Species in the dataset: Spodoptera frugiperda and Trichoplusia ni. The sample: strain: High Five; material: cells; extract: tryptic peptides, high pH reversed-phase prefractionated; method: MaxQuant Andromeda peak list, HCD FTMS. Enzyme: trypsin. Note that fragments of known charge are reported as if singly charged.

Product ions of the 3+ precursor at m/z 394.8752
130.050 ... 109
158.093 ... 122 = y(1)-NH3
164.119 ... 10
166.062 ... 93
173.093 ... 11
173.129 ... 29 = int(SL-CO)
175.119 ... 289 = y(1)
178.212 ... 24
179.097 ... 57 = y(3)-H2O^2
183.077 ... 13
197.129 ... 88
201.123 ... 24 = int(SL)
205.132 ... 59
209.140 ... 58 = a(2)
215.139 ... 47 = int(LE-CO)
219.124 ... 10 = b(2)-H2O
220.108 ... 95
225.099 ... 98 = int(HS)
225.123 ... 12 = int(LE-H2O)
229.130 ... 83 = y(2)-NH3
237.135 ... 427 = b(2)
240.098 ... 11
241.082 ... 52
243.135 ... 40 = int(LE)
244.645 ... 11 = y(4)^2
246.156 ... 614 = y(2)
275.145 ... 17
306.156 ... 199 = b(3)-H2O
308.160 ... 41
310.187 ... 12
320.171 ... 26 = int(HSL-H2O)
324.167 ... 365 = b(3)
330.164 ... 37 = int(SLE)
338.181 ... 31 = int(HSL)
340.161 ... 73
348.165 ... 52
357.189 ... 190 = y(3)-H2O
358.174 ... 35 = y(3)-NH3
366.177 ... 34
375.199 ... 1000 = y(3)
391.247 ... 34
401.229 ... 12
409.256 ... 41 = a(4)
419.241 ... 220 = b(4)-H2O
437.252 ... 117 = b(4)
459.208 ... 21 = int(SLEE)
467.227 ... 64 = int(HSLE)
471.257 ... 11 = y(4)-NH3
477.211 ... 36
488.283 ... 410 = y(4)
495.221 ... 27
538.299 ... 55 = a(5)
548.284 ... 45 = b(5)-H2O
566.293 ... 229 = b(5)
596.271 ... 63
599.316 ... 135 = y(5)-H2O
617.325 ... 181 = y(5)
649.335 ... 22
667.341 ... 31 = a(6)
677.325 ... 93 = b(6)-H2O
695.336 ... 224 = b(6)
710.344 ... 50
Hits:
- VHSLEELEAR: confident, 99%
Molecular formula: C50H83N15O18 | Theoretical neutral mass: 1181.6041 Da | Cleavages seen: 8 of 9 | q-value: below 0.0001 | Order taken from the database: V1-H2